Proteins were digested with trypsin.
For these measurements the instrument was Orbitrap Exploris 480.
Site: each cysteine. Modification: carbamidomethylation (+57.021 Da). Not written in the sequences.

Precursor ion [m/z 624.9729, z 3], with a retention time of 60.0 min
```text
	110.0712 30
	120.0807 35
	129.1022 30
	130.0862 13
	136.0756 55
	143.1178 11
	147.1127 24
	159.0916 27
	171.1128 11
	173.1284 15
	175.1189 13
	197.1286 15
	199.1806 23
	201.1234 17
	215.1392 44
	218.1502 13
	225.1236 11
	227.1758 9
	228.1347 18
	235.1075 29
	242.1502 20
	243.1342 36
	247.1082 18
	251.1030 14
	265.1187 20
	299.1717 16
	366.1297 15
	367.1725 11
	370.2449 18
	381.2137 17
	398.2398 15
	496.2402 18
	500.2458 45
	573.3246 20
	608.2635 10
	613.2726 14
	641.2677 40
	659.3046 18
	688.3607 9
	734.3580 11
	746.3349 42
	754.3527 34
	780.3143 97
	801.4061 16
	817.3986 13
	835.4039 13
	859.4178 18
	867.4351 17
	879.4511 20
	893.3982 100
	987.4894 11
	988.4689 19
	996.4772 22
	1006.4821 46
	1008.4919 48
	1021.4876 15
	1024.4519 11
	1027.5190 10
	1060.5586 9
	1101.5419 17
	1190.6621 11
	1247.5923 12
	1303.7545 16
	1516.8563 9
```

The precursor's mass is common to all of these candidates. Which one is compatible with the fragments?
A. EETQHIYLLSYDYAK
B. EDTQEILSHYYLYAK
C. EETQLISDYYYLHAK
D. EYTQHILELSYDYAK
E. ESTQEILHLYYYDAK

Result: D, EYTQHILELSYDYAK. Matched b and y ions stand at 7 for A, 3 for B, 3 for C, 9 for D and 5 for E.

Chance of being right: 99%
Matched peaks: imm H = 110.0712, y_1-18 = 129.1022, y_1-17 = 130.0862, imm Y = 136.0756, y_1 = 147.1127, y_2-17 = 201.1234, y_2 = 218.1502, a_2 = 265.1187, SYD internal = 366.1297, TQH internal = 367.1725, y_3 = 381.2137, y_4 = 496.2402, b_5-18 = 641.2677, y_5 = 659.3046, y_6 = 746.3349, b_6-18 = 754.3527, y_7 = 859.4178, b_7-18 = 867.4351, y_8 = 988.4689, b_8-18 = 996.4772, y_9 = 1101.5419